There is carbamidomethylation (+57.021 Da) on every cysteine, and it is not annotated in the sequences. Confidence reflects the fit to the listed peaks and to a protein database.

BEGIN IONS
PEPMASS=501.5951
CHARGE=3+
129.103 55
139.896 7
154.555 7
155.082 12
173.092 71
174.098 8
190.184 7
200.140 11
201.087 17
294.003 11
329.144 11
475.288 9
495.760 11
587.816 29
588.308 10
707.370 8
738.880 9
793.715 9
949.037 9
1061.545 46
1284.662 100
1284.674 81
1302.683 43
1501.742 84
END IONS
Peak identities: 129.103 is y_1-18, 173.092 is a_2, 174.098 is a_2+i, 200.140 is y_2-18, 201.087 is b_2, 329.144 is b_3, 475.288 is y_4, 495.760 is y_8^2, 587.816 is y_10^2, 707.370 is y_12-18^2, 1061.545 is y_9, 1284.674 is y_11-18, 1302.683 is y_11
Sequence: AEQIAKEEEEKAK
Chance of being right: 0.90
Close rivals: none close
PTMs: none | Formula: C63H107N17O25 | Explained intensity: 60% | Bond coverage: 5 of 12 | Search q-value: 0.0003 | Precursor neutral mass: 1501.763 Da

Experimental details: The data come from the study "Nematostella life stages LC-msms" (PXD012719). The sample originates from Nematostella vectensis. The digestion used trypsin. For these measurements the instrument was Q Exactive. Processing: isotope clusters collapsed and converted to charge 1; other peaks left as measured.